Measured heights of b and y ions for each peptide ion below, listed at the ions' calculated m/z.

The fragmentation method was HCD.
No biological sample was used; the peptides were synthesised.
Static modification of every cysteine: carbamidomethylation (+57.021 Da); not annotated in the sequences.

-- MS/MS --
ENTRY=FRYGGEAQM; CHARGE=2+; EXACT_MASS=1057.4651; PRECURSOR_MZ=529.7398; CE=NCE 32
150.058 ... 389 "y(1)" | 278.117 ... 53 "y(2)" | 304.177 ... 80 "b(2)" | 349.154 ... 11 "y(3)" | 355.666 ... 64 "b(6)^2" | 391.185 ... 99 "b(7)^2" |
455.214 ... 7 "b(8)^2" | 467.240 ... 15 "b(3)" | 478.197 ... 10 "y(4)" | 524.262 ... 35 "b(4)" | 581.283 ... 123 "b(5)" | 710.326 ... 1000 "b(6)" |
781.363 ... 492 "b(7)" | 909.421 ... 276 "b(8)" | 911.404 ... 9 "y(8)"

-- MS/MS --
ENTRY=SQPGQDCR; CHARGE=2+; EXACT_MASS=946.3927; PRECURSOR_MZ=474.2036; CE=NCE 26
175.119 ... 12 "y(1)" | 216.098 ... 440 "b(2)" | 335.150 ... 68 "y(2)" | 366.658 ... 875 "y(6)^2" | 450.177 ... 16 "y(3)" | 578.235 ... 8 "y(4)" |
635.257 ... 43 "y(5)" | 732.309 ... 1000 "y(6)"

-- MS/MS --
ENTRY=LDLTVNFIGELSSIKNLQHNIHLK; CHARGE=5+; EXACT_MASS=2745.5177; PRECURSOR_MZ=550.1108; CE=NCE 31
147.113 ... 112 "y(1)" | 229.118 ... 155 "b(2)" | 260.197 ... 70 "y(2)" | 342.202 ... 61 "b(3)" | 381.224 ... 69 "y(6)^2" | 397.256 ... 78 "y(3)" |
443.250 ... 140 "b(4)" | 482.284 ... 33 "y(12)^3" | 511.295 ... 103 "y(13)^3" | 542.318 ... 74 "b(5)" | 548.990 ... 225 "y(14)^3" | 558.817 ... 35 "y(9)^2" |
592.004 ... 61 "y(15)^3" | 611.011 ... 1000 "y(16)^3" | 622.865 ... 136 "y(10)^2" | 624.383 ... 104 "y(5)" | 648.706 ... 174 "y(17)^3" | 656.361 ... 153 "b(6)" |
679.407 ... 110 "y(11)^2" | 697.729 ... 50 "y(18)^3" | 722.923 ... 177 "y(12)^2" | 761.442 ... 118 "y(6)" | 766.439 ... 574 "y(13)^2" | 803.430 ... 121 "b(7)" |
822.981 ... 342 "y(14)^2" | 887.502 ... 82 "y(15)^2" | 916.013 ... 268 "y(16)^2" | 916.514 ... 305 "b(8)" | 972.555 ... 52 "y(17)^2" | 1116.627 ... 37 "y(9)"

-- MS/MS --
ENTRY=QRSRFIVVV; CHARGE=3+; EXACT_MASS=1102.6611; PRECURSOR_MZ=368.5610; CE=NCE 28
118.086 ... 400 "y(1)" | 217.155 ... 45 "y(2)" | 264.654 ... 51 "b(4)^2" | 285.167 ... 11 "b(2)" | 338.188 ... 83 "b(5)^2" | 394.730 ... 416 "b(6)^2" |
444.264 ... 1000 "b(7)^2" | 493.798 ... 404 "b(8)^2" | 788.453 ... 31 "b(6)" | 887.521 ... 73 "b(7)"